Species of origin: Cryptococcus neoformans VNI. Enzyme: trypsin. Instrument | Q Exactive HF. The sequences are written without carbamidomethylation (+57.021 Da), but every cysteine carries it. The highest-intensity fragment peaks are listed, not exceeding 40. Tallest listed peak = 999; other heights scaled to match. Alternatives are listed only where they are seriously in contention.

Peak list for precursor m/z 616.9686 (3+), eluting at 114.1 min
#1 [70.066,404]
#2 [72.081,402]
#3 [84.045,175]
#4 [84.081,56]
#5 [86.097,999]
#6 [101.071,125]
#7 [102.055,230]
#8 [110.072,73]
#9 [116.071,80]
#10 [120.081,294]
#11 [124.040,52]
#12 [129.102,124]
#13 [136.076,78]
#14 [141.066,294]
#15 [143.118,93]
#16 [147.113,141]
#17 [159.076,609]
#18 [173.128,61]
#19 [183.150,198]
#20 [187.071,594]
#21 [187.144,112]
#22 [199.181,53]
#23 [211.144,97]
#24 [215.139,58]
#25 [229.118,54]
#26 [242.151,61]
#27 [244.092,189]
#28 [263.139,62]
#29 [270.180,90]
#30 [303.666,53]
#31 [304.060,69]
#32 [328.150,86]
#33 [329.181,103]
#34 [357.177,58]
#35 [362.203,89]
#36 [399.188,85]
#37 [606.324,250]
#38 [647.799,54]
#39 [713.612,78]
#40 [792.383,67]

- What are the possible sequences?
  GEGLVVHSMFGEPFSQK, 0.99

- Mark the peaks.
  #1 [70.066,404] immonium P
#2 [72.081,402] immonium V
#3 [84.045,175] immonium E-18
#4 [84.081,56] immonium K-17
#5 [86.097,999] immonium L/I
#6 [101.071,125] immonium Q
#7 [102.055,230] immonium E
#8 [110.072,73] immonium H
#9 [116.071,80] ?
#10 [120.081,294] immonium F
#11 [124.040,52] ?
#12 [129.102,124] y1-18
#13 [136.076,78] ?
#14 [141.066,294] ?
#15 [143.118,93] ?
#16 [147.113,141] y1
#17 [159.076,609] a2
#18 [173.128,61] ?
#19 [183.150,198] ?
#20 [187.071,594] b2
#21 [187.144,112] ?
#22 [199.181,53] ?
#23 [211.144,97] ?
#24 [215.139,58] ?
#25 [229.118,54] ?
#26 [242.151,61] ?
#27 [244.092,189] b3
#28 [263.139,62] ?
#29 [270.180,90] int GLV
#30 [303.666,53] y5^2
#31 [304.060,69] ?
#32 [328.150,86] ?
#33 [329.181,103] a4
#34 [357.177,58] b4
#35 [362.203,89] y3
#36 [399.188,85] ?
#37 [606.324,250] y5
#38 [647.799,54] y11^2
#39 [713.612,78] ?
#40 [792.383,67] y7

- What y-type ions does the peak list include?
  y1, y3, y5, y7 and y11.

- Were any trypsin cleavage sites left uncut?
  None.

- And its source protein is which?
  S-methyl-5'-thioadenosine phosphorylase (CNAG_00165, J9VDD8), residues 154 to 170.